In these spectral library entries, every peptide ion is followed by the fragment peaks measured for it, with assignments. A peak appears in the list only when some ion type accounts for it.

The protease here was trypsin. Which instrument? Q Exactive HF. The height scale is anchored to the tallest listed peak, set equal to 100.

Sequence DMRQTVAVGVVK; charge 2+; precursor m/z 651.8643
[129.102,100] [y1-H2O]; [130.086,30] [y1-NH3]; [147.113,41] [y1]; [219.079,4] [a2]; [228.170,3] [y2-H2O]; [246.181,28] [y2];
[402.270,7] [y4]; [403.175,6] [b3]; [594.348,5] [y11++]; [731.348,4] [b6]; [802.387,23] [b7]; [901.444,5] [b8];
[958.478,44] [b9]; [1029.550,29] [a10]; [1057.550,19] [b10]; [1128.611,11] [a11]; [1156.608,5] [b11]
Reliability: 99%

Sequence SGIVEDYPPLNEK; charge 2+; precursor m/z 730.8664
[129.102,86] [y1-H2O]; [130.086,7] [y1-NH3]; [136.076,54] [Y immonium]; [147.113,12] [y1]; [230.149,10] [a3]; [240.134,10] [b3-H2O];
[258.144,50] [b3]; [308.197,10] [internal PPL]; [325.184,9] [internal PLN]; [344.145,15] [internal VED]; [390.195,23] [y3]; [422.237,11] [internal PPLN];
[486.253,6] [b5]; [503.274,10] [y4]; [551.283,14] [internal PPLNE]; [600.331,23] [y5]; [680.364,17] [y6-NH3]; [697.387,100] [y6];
[860.451,14] [y7]; [975.478,8] [y8]; [1104.511,7] [y9]
Reliability: 99%

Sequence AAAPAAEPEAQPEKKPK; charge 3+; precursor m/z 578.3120
[129.102,100] [y1-H2O]; [130.086,10] [y1-NH3]; [143.082,58] [b2]; [147.113,6] [y1]; [186.124,7] [a3]; [214.118,8] [b3];
[226.155,12] [y2-H2O]; [240.134,36] [internal AAP]; [244.166,34] [y2]; [272.124,6] [internal AAE]; [298.140,17] [internal AEP]; [355.197,18] [internal PEK];
[369.177,33] [internal PAAE]; [372.260,11] [y3]; [426.197,11] [internal PEAQ]; [466.233,8] [internal PAAEP]; [483.294,17] [internal PEKK]; [500.358,5] [y4];
[576.327,7] [y10++]; [595.272,9] [internal PAAEPE]; [726.452,40] [y6]; [854.503,5] [y7]; [925.547,7] [y8]; [1151.640,16] [y10]
Reliability: 99%